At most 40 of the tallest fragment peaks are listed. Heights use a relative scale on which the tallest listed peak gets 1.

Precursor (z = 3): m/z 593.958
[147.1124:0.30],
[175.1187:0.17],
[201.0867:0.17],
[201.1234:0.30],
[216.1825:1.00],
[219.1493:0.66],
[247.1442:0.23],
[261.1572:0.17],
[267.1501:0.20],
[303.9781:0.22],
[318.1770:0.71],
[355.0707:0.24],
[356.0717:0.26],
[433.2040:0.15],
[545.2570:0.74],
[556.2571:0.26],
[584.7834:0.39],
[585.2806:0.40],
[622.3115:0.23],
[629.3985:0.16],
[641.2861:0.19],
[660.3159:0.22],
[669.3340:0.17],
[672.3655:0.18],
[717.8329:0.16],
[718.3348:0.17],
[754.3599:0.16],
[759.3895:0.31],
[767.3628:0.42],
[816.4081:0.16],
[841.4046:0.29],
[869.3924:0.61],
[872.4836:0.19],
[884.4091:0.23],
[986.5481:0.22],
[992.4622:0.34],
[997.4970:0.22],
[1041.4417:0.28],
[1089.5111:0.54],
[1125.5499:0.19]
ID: VFVDGHQLFDFYHR, 99%
PTMs: none
Chemical formula: C85H114N22O21
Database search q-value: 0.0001
Observed mass: 1778.852 Da
Peak assignments: 175.1187 = y1 | 219.1493 = a2 | 247.1442 = b2 | 622.3115 = y4 | 660.3159 = y10^2+ | 717.8329 = y11^2+ | 718.3348 = y11^2+ isotope | 767.3628 = y12^2+ | 884.4091 = y6 | 997.4970 = y7 | 1125.5499 = y8

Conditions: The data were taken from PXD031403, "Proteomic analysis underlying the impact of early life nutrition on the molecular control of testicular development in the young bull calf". Organism: Bos taurus. Conditions of this sample: material: testes parenchyma. Digestion enzyme: trypsin. MS2 spectra: HCD, acquired on Q Exactive.